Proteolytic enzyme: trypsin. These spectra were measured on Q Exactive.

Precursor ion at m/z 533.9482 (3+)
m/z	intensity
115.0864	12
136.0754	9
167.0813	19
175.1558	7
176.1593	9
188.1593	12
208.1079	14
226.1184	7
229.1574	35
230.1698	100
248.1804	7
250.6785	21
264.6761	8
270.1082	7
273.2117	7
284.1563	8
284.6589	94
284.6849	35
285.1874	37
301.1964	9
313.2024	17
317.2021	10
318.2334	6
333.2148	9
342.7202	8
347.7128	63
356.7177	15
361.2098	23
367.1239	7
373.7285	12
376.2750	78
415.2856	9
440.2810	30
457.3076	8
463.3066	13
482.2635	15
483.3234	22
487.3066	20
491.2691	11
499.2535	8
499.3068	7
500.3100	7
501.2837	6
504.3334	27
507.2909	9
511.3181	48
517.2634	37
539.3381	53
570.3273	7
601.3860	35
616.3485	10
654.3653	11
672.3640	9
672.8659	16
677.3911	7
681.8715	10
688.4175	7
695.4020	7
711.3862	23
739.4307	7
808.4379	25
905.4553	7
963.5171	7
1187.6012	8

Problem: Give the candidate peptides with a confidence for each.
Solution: {"[+229.1629]-ARAPS[+79.9663]PGDYK[+229.1629]": "99%"}

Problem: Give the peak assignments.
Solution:
m/z 230.1698: cleaved tag
m/z 376.2750: y1
m/z 347.7128: b5-H3PO4 2+
m/z 539.3381: y2
m/z 511.3181: b3-NH3
m/z 229.1574: b2 2+
m/z 440.2810: b2-NH3
m/z 808.4379: y5
m/z 711.3862: y4
m/z 313.2024: b4 2+
m/z 482.2635: b8-H3PO4 2+
m/z 654.3653: y3
m/z 136.0754: Imm-Y
m/z 264.6761: b3 2+
m/z 457.3076: b2
m/z 270.1082: int. PGD
m/z 963.5171: b8-H3PO4
m/z 273.2117: a1
m/z 501.2837: prec-H3PO4 3+